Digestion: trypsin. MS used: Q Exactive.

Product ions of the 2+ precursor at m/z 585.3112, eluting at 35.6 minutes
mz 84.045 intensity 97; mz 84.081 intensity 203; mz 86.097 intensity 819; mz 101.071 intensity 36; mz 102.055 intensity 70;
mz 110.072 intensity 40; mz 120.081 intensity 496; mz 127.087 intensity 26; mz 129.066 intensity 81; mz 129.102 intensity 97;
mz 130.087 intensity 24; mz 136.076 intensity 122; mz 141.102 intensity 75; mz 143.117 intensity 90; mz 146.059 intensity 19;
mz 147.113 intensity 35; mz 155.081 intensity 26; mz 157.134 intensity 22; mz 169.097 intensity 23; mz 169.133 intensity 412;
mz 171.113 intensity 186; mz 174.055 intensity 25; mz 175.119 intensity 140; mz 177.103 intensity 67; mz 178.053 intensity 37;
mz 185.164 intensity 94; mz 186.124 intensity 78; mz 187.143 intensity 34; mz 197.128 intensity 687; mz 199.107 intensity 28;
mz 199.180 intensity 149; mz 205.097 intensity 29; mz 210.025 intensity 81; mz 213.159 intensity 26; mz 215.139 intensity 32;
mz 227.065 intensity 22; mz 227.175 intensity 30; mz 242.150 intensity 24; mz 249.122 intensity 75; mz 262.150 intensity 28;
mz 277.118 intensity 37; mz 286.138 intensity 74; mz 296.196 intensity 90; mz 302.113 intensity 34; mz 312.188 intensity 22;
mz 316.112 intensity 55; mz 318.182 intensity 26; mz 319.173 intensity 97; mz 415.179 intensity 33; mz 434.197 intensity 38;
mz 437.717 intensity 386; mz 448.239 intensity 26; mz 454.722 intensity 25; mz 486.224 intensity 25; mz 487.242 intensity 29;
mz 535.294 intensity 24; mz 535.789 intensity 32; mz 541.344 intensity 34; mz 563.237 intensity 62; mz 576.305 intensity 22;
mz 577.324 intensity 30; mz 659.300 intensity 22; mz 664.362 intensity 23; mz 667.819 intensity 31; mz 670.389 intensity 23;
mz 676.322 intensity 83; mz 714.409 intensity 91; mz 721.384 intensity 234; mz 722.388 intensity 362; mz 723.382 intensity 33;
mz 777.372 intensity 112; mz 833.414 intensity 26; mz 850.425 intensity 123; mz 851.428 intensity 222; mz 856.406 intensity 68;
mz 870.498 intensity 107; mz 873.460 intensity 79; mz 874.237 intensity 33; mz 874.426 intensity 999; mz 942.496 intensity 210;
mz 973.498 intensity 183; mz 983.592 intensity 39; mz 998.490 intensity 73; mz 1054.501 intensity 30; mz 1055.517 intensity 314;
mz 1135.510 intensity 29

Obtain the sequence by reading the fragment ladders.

Converting the precursor at m/z 585.3112 (2+) to neutral mass gives 1168.608 Da.

y series, read from the C-terminus, starting from water plus a proton (19.018):
y1 175.119: +156.101 = R
y3 319.173: +144.054 = a gap that may be G + S (this step gives no order)
y4 434.197: +115.024 = D
y5 563.237: +129.040 = E
y6 676.322: +113.085 = L/I
y7 777.372: +101.050 = T
y8 874.426: +97.054 = P
y9 973.498: +99.072 = V
Step from the last y ion to MH+: 196.12 = a gap that may be P + V (this step gives no order)

From a start of one proton (1.007), the b ions read from the N-terminal end:
b2 197.128: +196.121 = a gap that may be P + V (this step gives no order)
b3 296.196: +99.068 = V

Result: {196.121}VPTLED{144.054}R, incomplete where a mass is shown. I and L are not distinguished.

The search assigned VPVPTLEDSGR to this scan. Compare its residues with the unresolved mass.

196.121: VP, 196.121 by calculation
144.054: SG, 144.053 by calculation
Calculated mass 1168.609 Da; observed 1168.608 Da.

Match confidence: high, 99%
Matched peaks: 874.426 is y8; 86.097 is L/I immonium; 197.128 is b2; 169.133 is a2; 437.717 is y8++; 973.498 is y9; 175.119 is y1; 777.372 is y7; 319.173 is y3; 84.045 is E-H2O immonium; 296.196 is b3; 676.322 is y6; 102.055 is E immonium; 856.406 is y8-H2O; 563.237 is y5; 434.197 is y4; 187.143 is TL-CO internal; 215.139 is TL internal; 487.242 is y9++; 199.107 is PT internal; 659.300 is y6-NH3; 576.305 is precursor-H2O++
Probable co-eluting peptide: IGFEGSTTISR (2+), giving 171.113 is b2; 262.150 is y2; 318.182 is b3; 664.362 is y6; 721.384 is y7; 850.425 is y8